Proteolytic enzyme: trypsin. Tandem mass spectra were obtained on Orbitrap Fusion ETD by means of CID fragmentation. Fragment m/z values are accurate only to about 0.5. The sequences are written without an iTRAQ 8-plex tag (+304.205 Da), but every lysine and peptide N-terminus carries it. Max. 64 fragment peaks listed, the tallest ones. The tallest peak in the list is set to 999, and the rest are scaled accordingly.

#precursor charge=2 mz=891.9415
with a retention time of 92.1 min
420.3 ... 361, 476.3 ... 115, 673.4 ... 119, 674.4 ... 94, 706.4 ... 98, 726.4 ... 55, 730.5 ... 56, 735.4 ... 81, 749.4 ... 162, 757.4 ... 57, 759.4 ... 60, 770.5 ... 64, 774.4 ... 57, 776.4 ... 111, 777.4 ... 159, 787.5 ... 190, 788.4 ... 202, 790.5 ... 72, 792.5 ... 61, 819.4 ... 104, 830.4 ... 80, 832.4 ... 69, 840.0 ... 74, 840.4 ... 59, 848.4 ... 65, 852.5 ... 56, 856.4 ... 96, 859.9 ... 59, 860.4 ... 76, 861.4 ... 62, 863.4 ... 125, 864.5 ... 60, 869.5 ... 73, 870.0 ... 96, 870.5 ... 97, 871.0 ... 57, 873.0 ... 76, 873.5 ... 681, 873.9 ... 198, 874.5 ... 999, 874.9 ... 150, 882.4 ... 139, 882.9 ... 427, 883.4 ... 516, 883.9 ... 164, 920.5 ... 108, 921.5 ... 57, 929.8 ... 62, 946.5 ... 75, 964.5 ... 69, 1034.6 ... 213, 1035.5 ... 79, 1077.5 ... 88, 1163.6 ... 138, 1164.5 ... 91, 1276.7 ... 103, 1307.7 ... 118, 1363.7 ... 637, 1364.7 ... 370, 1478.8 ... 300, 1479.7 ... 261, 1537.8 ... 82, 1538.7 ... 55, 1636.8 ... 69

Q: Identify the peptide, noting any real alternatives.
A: DSLENTLTETEAR (90%)

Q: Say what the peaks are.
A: 476.3 (y4); 706.4 (y6); 819.4 (y7); 920.5 (y8); 1034.6 (y9); 1163.6 (y10); 1276.7 (y11); 1363.7 (y12); 420.3 (b1); 749.4 (b4); 863.4 (b5); 964.5 (b6); 1077.5 (b7); 1307.7 (b9); 1537.8 (b11); 673.4 (y12-H2O++); 946.5 (b6-H2O); 883.4 (p-H2O++); 864.5 (b5 isotope); 921.5 (y8 isotope); 1035.5 (y9 isotope); 1164.5 (y10 isotope); 1364.7 (y12 isotope); 1538.7 (b11 isotope)

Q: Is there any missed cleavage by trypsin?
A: Missed sites: 0.

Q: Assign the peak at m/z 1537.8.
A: m/z 1537.8 = b11; the first 11 residues (DSLENTLTETE), charge 1+.

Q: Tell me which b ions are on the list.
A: b1, b4, b5, b6, b7, b9 and b11.